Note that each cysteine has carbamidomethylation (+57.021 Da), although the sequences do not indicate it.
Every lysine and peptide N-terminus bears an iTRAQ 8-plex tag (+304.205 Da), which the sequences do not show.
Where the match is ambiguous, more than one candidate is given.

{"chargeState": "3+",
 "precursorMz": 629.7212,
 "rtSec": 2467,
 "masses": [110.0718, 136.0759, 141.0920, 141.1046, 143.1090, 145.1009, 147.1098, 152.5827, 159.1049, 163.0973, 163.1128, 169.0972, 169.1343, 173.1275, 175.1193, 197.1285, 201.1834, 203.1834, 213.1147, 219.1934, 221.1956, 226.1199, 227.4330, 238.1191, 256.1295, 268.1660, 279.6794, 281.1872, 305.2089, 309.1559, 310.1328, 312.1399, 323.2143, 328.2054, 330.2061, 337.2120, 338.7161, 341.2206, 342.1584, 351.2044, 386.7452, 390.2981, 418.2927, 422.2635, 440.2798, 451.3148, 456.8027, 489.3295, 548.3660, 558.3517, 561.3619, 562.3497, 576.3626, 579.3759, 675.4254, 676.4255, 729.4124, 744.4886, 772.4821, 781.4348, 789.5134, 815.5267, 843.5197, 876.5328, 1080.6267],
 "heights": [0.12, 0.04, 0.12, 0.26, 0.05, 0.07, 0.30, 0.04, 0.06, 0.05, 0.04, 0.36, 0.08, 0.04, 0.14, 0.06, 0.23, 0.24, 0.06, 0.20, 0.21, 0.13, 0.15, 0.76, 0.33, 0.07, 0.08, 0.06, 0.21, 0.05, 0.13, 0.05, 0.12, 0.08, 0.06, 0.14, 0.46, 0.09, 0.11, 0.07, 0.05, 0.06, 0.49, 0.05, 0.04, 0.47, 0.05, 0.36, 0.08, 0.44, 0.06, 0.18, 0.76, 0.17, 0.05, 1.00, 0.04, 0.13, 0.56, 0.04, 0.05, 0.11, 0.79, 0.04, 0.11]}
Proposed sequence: LASPVAPASLPQK (confidence 99%)
Modifications: only the fixed ones; Theoretical neutral mass: 1886.1451 Da; Bond coverage: 10 of 12; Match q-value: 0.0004; Taxon: Capra hircus; Measured neutral mass: 1886.142 Da
Marked peaks: 676.43 (y3), 843.52 (b6), 576.36 (b3), 238.12 (internal ASP-H2O), 772.48 (b5), 418.29 (b1), 451.31 (y1), 338.72 (y3 2+), 558.35 (b3-H2O), 489.33 (b2), 169.10 (internal AP), 256.13 (internal ASP), 305.21 (tag ion), 562.35 (y2-NH3), 579.38 (y2), 744.49 (a5), 1080.63 (b9-H2O), 815.53 (a6), 169.13 (internal PV-CO), 548.37 (a3), 268.17 (internal PVA), 561.36 (y2-H2O), 330.21 (y3-NH3 2+), 390.30 (a1), 197.13 (internal PV), 789.51 (y4), 386.75 (y4-NH3 2+), 876.53 (y5)

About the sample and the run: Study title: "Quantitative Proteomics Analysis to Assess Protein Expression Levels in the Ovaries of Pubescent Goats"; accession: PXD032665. Species: Capra hircus. Experimental condition: strain: Anhui white goat; material: ovary; itraq mix: prepubertal and pubertal ovaries. Protease for the digest: trypsin. Measured on Q Exactive HF.